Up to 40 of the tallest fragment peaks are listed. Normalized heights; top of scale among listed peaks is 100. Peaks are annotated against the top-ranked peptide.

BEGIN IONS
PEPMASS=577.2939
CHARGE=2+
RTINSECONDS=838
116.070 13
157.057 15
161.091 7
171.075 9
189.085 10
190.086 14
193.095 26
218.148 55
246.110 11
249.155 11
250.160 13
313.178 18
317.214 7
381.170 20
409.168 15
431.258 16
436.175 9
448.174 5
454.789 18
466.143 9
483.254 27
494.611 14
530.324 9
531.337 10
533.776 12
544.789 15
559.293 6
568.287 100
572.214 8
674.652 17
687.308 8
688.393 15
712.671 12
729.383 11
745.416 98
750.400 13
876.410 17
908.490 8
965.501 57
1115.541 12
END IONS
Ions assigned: 218.148 [y2] | 317.214 [y3] | 431.258 [y4] | 530.324 [y5] | 688.393 [y7] | 745.416 [y8] | 965.501 [y10] | 483.254 [y10(2+)] | 533.776 [y11(2+)] | 189.085 [b2] | 246.110 [b3] | 409.168 [b4] | 171.075 [b2-H2O] | 448.174 [b5-H2O] | 161.091 [a2] | 568.287 [p-H2O(2+)]
Candidate sequences:
1. STGYGSAVNVAK: 99%
Mods: none; Precursor error: -3.7 ppm; Matched intensity: 59%; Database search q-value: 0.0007; Observed mass: 1152.573 Da; Stretches of unproven order: S6-A7, A11-K12

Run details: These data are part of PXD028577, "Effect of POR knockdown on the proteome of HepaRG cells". The sample is from Homo sapiens. Experimental condition: strain: HepaRG; material: differentiated HepaRG cells; genotype: vector control. Protein digestion was performed with trypsin. Which instrument? 6550 iFunnel Q-TOF LC/MS.